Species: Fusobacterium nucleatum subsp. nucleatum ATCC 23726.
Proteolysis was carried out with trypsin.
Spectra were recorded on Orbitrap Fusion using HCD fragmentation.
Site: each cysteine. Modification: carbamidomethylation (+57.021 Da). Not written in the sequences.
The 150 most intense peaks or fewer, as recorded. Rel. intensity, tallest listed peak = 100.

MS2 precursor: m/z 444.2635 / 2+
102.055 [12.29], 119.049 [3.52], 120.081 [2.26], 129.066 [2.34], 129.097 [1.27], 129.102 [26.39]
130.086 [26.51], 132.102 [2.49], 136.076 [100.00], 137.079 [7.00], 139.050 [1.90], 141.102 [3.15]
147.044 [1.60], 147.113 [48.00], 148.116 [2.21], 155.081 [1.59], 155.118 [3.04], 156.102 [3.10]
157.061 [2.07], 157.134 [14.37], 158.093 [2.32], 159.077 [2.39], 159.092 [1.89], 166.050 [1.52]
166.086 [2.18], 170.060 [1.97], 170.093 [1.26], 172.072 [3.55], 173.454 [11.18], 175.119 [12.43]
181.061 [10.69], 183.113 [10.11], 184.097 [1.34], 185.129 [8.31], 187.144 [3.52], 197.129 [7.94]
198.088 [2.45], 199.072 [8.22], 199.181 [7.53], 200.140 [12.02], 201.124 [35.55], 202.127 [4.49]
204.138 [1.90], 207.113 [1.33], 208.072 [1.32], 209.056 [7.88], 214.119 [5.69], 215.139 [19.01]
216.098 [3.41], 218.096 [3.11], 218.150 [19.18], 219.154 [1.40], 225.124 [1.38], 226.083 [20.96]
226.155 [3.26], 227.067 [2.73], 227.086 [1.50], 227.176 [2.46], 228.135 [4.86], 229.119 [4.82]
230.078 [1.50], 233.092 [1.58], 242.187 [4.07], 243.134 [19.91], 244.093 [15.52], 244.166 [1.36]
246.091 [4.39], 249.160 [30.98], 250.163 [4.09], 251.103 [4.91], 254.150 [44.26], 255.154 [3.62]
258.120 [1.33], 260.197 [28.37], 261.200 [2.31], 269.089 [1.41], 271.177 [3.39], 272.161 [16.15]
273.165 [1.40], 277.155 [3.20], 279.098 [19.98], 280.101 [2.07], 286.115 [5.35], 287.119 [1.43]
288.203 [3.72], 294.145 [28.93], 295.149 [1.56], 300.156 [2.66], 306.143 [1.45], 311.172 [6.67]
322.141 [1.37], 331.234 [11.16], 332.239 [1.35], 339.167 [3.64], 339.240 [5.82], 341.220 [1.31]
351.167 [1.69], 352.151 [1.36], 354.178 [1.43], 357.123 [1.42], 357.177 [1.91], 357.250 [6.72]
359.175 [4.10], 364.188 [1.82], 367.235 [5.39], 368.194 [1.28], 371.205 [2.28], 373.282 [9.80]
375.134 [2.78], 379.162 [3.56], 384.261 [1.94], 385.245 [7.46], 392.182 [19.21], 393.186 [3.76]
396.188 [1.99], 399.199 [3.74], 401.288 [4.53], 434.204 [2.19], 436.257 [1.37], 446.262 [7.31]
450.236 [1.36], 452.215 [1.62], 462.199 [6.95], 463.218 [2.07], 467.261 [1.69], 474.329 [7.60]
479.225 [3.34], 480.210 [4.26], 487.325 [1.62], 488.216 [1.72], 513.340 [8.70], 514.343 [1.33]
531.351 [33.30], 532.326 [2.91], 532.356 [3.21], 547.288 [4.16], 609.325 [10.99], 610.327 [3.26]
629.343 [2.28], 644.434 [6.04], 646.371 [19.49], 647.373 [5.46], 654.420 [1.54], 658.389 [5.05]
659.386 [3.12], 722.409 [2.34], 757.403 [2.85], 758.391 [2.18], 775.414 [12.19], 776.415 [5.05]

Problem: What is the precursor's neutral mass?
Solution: Subtract 1.00728 from the m/z and multiply the result by 2: 886.512 Da.

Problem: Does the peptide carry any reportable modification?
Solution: Nope.

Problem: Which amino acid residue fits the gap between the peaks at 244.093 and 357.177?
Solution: The gap equals 113.084 and corresponds to leucine or isoleucine (L/I), which has a residue mass of 113.084.

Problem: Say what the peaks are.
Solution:
147.113: y1 +K
260.197: y2 +I
373.282: y3 +L
474.329: y4 +T
531.351: y5 +G
644.434: y6 +I
244.093: b2 +EN
357.177: b3 +I
129.102: y1-H2O
130.086: y1-NH3
242.187: y2-H2O
513.340: y5-H2O
226.083: b2-H2O
227.067: b2-NH3
339.167: b3-H2O
396.188: b4-H2O
102.055: a1
216.098: a2
254.150: internal IGT-H2O
272.161: internal IGT
385.245: internal IGTL
148.116: y1 iso1
227.086: b2-H2O iso1
255.154: internal IGT-H2O iso1
261.200: y2 iso1
273.165: internal IGT iso1
514.343: y5-H2O iso1
532.356: y5 iso1

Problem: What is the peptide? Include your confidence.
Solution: ENIGTLIK (confidence 0.99)
Likely co-fragmented peptide: IENMILR/2 at m/z 444.75, with y1 175.119, b2 243.134, y2 288.203, y3 401.288, b4 488.216, y4 532.326, y5 646.371, y6 775.414